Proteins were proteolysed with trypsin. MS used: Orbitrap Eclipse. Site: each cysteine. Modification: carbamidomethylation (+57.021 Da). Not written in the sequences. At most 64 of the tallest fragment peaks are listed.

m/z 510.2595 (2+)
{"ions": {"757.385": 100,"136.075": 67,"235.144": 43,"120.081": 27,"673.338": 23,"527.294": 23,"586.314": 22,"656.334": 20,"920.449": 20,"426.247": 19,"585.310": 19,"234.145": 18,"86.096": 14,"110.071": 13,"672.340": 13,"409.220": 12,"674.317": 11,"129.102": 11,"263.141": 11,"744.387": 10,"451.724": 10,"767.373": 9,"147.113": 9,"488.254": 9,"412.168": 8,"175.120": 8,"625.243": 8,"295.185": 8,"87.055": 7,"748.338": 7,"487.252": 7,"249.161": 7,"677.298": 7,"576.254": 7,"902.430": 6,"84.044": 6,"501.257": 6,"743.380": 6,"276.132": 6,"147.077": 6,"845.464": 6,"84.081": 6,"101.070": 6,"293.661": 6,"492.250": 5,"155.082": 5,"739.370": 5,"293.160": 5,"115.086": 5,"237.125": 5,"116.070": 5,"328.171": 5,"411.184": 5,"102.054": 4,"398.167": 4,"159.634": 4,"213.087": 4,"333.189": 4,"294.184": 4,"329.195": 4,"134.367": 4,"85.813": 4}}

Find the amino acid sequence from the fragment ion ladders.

Precursor m/z 510.2595, charge 2+, neutral mass 1018.504 Da.

Series: y; read from: C-terminus; start: water plus a proton (19.018):
y1 175.120: +156.102 = R
y3 329.195: +154.075 = perhaps G + P (order unknown)
y4 426.247: +97.052 = P
y5 527.294: +101.047 = T
y6 656.334: +129.040 = E
y7 757.385: +101.051 = T
y8 920.449: +163.064 = Y
Interval from the last y ion to the full peptide (MH+): 99.06 = V

These steps get as far as VYTETP{154.075}R, leaving the gaps open.

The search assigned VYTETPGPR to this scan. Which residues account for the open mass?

Gap 154.075 -> GP (154.074)
Total: 1018.508 Da calculated, 1018.504 Da from the precursor.

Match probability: 0.99
Labelled peaks: 175.120 -> y1 +R, 329.195 -> y3 +GP, 426.247 -> y4 +P, 527.294 -> y5 +T, 656.334 -> y6 +E, 757.385 -> y7 +T, 920.449 -> y8 +Y, 263.141 -> b2 +VY, 409.220 -> y4-NH3, 739.370 -> y7-H2O, 451.724 -> y8-H2O 2+, 235.144 -> a2, 501.257 -> prec-H2O 2+, 155.082 -> internal PG, 84.044 -> imm E-H2O, 102.054 -> imm E, 136.075 -> imm Y